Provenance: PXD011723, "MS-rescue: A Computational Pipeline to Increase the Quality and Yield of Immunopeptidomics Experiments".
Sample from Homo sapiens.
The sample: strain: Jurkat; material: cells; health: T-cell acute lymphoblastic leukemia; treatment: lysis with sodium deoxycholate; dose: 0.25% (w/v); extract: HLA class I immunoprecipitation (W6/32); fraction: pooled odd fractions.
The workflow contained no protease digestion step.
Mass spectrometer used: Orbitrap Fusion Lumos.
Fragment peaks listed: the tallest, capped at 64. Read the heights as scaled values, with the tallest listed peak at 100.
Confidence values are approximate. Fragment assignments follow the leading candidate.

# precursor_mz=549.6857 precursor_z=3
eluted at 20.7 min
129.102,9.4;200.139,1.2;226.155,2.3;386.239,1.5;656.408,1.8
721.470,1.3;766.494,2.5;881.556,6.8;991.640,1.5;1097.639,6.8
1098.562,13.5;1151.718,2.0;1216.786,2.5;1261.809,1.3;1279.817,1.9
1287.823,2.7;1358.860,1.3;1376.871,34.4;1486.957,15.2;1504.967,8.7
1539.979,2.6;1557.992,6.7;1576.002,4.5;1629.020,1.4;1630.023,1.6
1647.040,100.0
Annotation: y4 = 386.24; y7 +AAK = 656.41; y9 +PK = 881.56; y12 +AAK = 1151.72; y13 +K = 1279.82; y14 +P = 1376.87; y15 +K = 1504.97; y16 +A = 1576.00; b8 = 766.49; b10 +PK = 991.64; b13 +AAK = 1261.81; b14 +P = 1358.86; b15 +K = 1486.96; b16 +A = 1557.99; b16-H2O = 1539.98; prec = 1647.04
Best candidate: AAKPKAAKPKAAKPKAA - confident
Mods: none | Formula: C75H135N23O18 | Calculated mass: 1646.0355 Da | Cleavages seen: 11 of 16 | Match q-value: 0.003 | Taxon: Homo sapiens | Precursor neutral mass: 1646.035 Da | Residues whose order the peaks leave open: A6-K8, P9-K10, A11-K13